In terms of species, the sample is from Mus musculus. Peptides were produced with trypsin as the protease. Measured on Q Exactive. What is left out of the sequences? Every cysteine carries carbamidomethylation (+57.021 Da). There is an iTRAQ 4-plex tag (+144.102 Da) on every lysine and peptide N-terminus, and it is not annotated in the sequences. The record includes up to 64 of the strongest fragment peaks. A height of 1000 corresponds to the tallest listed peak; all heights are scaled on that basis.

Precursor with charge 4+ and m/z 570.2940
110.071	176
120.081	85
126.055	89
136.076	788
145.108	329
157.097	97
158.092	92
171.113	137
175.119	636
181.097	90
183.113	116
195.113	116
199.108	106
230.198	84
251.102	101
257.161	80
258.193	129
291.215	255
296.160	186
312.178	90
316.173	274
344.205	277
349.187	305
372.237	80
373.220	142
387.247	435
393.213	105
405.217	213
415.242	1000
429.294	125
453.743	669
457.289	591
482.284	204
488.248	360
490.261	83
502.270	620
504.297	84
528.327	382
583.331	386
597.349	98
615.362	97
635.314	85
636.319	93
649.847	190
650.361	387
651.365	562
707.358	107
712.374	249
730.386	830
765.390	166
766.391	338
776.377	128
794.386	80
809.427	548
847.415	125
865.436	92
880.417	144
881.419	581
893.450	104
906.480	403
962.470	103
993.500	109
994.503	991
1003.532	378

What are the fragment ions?
175.119 [y1]; 312.178 [y2]; 482.284 [y4]; 583.331 [y5]; 195.113 [y5^3+]; 712.374 [y6]; 809.427 [y7]; 405.217 [y7^2+]; 906.480 [y8]; 453.743 [y8^2+]; 1003.532 [y9]; 502.270 [y9^2+]; 649.847 [y12^2+]; 316.173 [b2]; 415.242 [b3]; 528.327 [b4]; 615.362 [b5]; 730.386 [b6]; 893.450 [b7]; 158.092 [y1-NH3]; 597.349 [b5-H2O]; 962.470 [b8-H2O]; 387.247 [a3]; 171.113 [internal GL]; 181.097 [internal PT-H2O]; 199.108 [internal PT]; 251.102 [internal YS]; 296.160 [internal PPT]; 393.213 [internal PPTP]; 635.314 [internal PETGLH]; 110.071 [imm H]; 136.076 [imm Y]; 145.108 [whole tag]

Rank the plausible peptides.
1. GNVLSDYSPPTPPPETGLHR - very strong

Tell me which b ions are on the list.
b2, b3, b4, b5, b6 and b7.

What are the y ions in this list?
y1, y2, y4, y5, y6, y7, y8, y9 and y12.

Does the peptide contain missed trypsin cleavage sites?
None.